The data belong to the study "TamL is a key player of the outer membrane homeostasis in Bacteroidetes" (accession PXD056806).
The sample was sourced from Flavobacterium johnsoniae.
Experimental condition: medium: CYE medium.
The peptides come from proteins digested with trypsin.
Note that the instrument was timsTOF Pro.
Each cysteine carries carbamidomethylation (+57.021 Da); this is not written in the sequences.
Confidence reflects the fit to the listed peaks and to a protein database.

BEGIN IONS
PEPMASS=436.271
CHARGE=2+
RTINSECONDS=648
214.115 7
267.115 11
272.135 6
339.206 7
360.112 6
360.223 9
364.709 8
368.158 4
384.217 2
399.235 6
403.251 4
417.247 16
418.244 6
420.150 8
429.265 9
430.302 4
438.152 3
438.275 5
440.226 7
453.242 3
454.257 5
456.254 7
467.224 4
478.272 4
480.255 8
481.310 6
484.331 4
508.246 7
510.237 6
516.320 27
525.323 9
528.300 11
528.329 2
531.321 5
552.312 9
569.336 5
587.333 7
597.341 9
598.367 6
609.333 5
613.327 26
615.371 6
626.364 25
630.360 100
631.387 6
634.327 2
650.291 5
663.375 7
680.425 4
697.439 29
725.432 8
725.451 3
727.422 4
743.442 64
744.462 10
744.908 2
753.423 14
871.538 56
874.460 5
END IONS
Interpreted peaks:
b3-NH3	339.21
y4	360.22
y5	417.25
b4-NH3	438.28
y6	516.32
b6-NH3	552.31
b6	569.34
a7	598.37
b7-NH3	609.33
y7-NH3	613.33
b7	626.36
y7	630.36
a8	697.44
b8	725.43
y8	743.44
prec	871.54
Call: KLNVGGGVK
P(correct): 99%
Calculated mass: 870.5287 Da; Matched intensity: 61%; Cleavages seen: 8 of 8; Observed mass: 870.527 Da